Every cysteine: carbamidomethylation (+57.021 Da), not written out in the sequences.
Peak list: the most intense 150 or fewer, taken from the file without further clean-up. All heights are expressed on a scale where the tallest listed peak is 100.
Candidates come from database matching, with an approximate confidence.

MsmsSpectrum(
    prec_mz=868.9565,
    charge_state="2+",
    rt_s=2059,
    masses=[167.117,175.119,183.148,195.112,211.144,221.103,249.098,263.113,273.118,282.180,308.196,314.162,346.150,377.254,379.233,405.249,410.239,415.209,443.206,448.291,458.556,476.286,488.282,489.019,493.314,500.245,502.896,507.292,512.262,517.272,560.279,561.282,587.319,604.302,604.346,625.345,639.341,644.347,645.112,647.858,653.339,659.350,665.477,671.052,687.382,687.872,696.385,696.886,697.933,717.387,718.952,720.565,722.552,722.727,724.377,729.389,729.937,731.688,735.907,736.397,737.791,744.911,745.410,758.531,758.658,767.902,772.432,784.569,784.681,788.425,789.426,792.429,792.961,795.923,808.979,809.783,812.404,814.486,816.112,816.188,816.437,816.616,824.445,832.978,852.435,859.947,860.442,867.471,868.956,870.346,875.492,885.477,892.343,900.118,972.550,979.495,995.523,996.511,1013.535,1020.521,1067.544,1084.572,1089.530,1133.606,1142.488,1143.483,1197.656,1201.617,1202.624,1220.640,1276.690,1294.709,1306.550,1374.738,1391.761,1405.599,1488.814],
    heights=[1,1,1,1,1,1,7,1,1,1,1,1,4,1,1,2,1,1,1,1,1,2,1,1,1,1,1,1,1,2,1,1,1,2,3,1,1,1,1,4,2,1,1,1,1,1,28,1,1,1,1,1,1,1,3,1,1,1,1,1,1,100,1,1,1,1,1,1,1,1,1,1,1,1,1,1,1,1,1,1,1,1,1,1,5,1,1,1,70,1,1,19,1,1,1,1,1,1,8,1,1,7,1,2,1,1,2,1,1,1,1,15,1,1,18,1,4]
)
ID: [Gln->pyro-Glu]-QHPPPLAQPALSPASSR (0.99)
Modified residues: cyclisation to pyroglutamate on the N-terminus; Theoretical neutral mass: 1735.9006 Da; Error: -1.2 ppm; Intensity explained: 94%; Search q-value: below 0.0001; Source protein: Transcription factor SOX-11 (SOX11, P35716); Species: Homo sapiens; Precursor neutral mass: 1735.898 Da
Marked peaks:
y15++	744.911
precursor++	868.956
y14++	696.385
y9	885.477
y14	1391.761
y13	1294.709
y10	1013.535
b2	249.098
y11	1084.572
b8	852.435
y13++	647.858
b3	346.150
y15	1488.814
int(PPPLAQ)	604.346
b7	724.377
int(PPPLA)	476.286
y5	517.272
y6	604.302
b6	653.339
y12	1197.656
int(PPPL)	405.249
b11	1133.606
int(PPLAQ)	507.292
b12-H2O	1202.624
a2	221.103
y15-NH3++	736.397
y10-NH3	996.511
int(PP)	195.112
int(PLAQ)	410.239
y7	717.387
b12	1220.640
precursor-NH3++	860.442
y15-H2O++	735.907
y8	788.425
int(PPLA)	379.233
y8 isotope	789.426
precursor-H2O++	859.947
y14-NH3++	687.872
y10-H2O	995.523
y1	175.119
y5-NH3	500.245
int(PP-CO)	167.117
a4	415.209
y14-NH3	1374.738
int(PL)	211.144
a8	824.445
y15++ isotope	745.410
int(PLA)	282.180
int(PL-CO)	183.148
y11-NH3	1067.544
a6	625.345
b4	443.206
y14-H2O++	687.382
int(PPL)	308.196
y13-NH3++	639.341
b10	1020.521
y13-H2O	1276.690
y14++ isotope	696.886
b13++	659.350

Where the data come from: The sample under study is from Homo sapiens. Sample conditions: strain: JVM2; material: nuclear protein extract; genotype: BioID2-SOX11 fusion; treatment: doxycycline 0.1 ug/mL and biotin 50 uM; time: 24 h; extract: streptavidin pull-down of biotinylated proteins. Digestion of the proteins employed trypsin. Precursors were fragmented using HCD; instrument: Orbitrap Fusion Lumos.